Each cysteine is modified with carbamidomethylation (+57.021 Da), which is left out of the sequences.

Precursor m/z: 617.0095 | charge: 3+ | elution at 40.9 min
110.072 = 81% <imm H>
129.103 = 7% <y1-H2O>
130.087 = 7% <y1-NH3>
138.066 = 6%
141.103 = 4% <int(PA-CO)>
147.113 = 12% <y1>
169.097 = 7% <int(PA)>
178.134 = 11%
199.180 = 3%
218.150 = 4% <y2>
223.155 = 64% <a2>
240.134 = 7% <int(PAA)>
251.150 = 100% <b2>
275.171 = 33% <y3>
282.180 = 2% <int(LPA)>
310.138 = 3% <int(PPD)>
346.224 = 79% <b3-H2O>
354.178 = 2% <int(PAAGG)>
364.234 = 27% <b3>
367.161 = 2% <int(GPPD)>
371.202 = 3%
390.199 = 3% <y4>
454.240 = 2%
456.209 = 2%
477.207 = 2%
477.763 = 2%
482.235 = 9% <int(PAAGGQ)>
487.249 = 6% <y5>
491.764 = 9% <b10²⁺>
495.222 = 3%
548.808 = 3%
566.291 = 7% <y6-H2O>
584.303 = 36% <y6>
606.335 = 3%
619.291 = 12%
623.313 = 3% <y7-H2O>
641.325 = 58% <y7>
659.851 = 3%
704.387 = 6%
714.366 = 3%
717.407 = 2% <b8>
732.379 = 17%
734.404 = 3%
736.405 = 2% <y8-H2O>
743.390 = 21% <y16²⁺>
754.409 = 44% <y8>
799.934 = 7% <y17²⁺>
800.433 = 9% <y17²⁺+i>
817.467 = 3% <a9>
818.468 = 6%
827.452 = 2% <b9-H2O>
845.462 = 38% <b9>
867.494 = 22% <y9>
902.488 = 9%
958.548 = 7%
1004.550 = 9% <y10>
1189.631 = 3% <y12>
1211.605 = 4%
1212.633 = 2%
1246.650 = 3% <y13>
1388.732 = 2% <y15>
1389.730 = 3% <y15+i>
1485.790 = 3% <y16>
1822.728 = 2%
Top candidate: HLLPAAGGQHLLGPPDGAK [high]
Modified residues: none; Monoisotopic mass: 1848.0006 Da; Precursor mass error: +3.3 ppm; Matched intensity: 87%; Taxon: Homo sapiens; Neutral mass: 1848.007 Da; Order not fixed by the main ion series: H1-L2

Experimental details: The biological material was derived from Homo sapiens. Fragmentation mode: HCD.